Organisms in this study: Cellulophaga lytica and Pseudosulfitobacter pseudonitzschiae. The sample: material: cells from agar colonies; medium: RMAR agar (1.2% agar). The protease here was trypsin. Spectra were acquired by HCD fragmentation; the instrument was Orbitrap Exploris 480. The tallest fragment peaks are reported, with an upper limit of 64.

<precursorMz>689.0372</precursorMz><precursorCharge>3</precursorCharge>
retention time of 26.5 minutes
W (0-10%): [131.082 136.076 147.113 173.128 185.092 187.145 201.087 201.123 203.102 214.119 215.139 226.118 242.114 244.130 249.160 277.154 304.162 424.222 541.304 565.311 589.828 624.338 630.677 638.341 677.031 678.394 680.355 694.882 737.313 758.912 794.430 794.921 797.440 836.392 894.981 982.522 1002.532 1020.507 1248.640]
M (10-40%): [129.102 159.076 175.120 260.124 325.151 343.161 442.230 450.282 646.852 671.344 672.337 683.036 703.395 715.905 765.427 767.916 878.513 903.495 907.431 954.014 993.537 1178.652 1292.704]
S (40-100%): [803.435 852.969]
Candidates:
* TGTTVAEINGKDISIDKFR: 99%
Modified residues: none
Chemical formula: C89H149N25O31
Calculated mass: 2064.0851 Da
Share of listed intensity explained: 71%
Bonds covered: 16 of 18
Protein: Periplasmic chaperone PpiD (Celly_0796, F0RCF1)
Position in protein: 41-59
Observed mass: 2064.090 Da
Order not fixed by the main ion series: G10-K11, K17-F18
Peak identities: 131.08: a2, 159.08: b2, 173.13: int TV-28, 175.12: y1, 185.09: int TT-18, 201.09: int AE, 201.12: int TV, 203.10: int TT, 242.11: b3-18, 244.13: int KD, 260.12: b3, 343.16: b4-18, 442.23: b5-18, 450.28: y3, 565.31: y4, 589.83: y10^2, 638.34: y11-17^2, 646.85: y11^2, 678.39: y5, 683.04: precursor-18^3, 694.88: y12-17^2, 703.40: y12^2, 758.91: y13-18^2, 765.43: y6, 767.92: y13^2, 794.43: y14-18^2, 794.92: y14-17^2, 803.44: y14^2, 852.97: y15^2, 878.51: y7, 894.98: y16-17^2, 903.50: y16^2, 954.01: y17^2, 982.52: y18^2, 993.54: y8, 1178.65: y10, 1292.70: y11